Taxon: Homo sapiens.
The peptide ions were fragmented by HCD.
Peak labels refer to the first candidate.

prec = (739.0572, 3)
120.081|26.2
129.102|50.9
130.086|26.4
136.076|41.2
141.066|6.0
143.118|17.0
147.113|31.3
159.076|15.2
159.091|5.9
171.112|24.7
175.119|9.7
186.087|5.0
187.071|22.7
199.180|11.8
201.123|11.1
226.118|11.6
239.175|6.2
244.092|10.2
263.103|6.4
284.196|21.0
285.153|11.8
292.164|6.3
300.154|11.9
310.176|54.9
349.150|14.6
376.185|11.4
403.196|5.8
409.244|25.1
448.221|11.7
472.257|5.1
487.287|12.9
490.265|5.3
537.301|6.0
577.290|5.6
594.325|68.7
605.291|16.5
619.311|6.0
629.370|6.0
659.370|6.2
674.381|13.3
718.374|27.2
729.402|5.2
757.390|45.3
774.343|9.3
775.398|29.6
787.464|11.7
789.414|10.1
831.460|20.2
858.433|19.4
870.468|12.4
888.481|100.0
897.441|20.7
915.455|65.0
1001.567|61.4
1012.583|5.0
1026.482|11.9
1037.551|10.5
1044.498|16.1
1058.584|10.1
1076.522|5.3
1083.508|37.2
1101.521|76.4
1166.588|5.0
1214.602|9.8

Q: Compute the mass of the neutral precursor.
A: 2214.150 Da, which is the difference m/z − 1.00728 multiplied by 3.

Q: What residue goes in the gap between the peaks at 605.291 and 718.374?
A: The residue matching the gap of 113.083 is leucine or isoleucine (L/I), residue mass 113.084.

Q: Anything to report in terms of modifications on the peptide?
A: None.

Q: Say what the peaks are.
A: 147.113 = y1+ +K | 310.176 = y2+ +Y | 409.244 = y3+ +V | 537.301 = y4+ +Q | 594.325 = y5+ +G | 757.390 = y6+ +Y | 858.433 = y7+ +T | 915.455 = y8+ +G | 1044.498 = y9+ +E | 1101.521 = y10+ +G | 1214.602 = y11+ +I | 490.265 = b4+ | 605.291 = b5+ +D | 718.374 = b6+ +I | 831.460 = b7+ +I | 888.481 = b8+ +G | 1001.567 = b9+ +I | 129.102 = y1-H2O+ | 130.086 = y1-NH3+ | 292.164 = y2-H2O+ | 897.441 = y8-H2O+ | 1026.482 = y9-H2O+ | 1083.508 = y10-H2O+ | 472.257 = b4-H2O+ | 870.468 = b8-H2O+ | 141.066 = internal GT-H2O | 143.118 = internal IG-CO | 159.076 = internal GT | 171.112 = internal IG | 186.087 = internal GQ | 187.071 = internal GE | 244.092 = internal GEG | 263.103 = internal FD | 284.196 = internal IIG | 285.153 = internal GQV | 300.154 = internal IGE | 349.150 = internal YGQ | 376.185 = internal FDI | 448.221 = internal YGQV | 120.081 = imm F | 136.076 = imm Y

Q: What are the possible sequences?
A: VDKFDIIGIIGEGTYGQVYK, very high, 99%

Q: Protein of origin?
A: Cyclin-dependent kinase 12 (CDK12, Q9NYV4), residues 724 to 743 (shared; other genes: 1).

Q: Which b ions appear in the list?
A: b4, b5, b6, b7, b8 and b9.

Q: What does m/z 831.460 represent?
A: The peak at m/z 831.460 is b7+: the first 7 residues (VDKFDII), charge 1+.

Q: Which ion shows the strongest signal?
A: It is b8+ at m/z 888.481: the first 8 residues (VDKFDIIG), charge 1+.